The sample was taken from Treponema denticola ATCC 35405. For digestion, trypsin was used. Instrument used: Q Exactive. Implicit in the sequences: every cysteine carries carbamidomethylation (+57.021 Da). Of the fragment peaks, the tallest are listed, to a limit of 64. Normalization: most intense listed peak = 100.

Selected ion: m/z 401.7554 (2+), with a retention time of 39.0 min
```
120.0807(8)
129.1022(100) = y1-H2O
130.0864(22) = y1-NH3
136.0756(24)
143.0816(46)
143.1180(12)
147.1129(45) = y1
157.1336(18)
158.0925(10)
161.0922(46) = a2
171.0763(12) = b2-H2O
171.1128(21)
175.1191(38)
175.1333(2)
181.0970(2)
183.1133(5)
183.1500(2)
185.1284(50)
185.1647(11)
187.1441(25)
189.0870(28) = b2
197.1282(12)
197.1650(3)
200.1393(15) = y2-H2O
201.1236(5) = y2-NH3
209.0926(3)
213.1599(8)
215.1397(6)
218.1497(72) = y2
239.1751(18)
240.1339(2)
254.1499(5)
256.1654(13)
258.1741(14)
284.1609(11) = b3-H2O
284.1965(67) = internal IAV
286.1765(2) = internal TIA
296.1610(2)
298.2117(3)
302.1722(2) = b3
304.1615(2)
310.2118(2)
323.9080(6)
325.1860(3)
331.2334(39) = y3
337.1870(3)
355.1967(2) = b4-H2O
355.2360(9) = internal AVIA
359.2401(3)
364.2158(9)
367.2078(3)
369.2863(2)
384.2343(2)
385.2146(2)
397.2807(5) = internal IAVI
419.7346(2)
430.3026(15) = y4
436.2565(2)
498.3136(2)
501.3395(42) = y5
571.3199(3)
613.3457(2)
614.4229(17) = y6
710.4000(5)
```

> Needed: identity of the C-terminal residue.
That is lysine (K).

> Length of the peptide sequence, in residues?
It has 8 residues.

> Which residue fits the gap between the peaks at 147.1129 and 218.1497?
Delta = 71.0368; match: alanine (A) (residue mass 71.0371).

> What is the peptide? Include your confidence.
STIAVIAK
Est. probability: 99%

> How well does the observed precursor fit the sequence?
Since the calculated m/z is 401.7553, the error works out to +0.3 ppm.

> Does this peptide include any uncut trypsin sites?
No site was missed.

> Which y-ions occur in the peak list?
y1, y2, y3, y4, y5 and y6.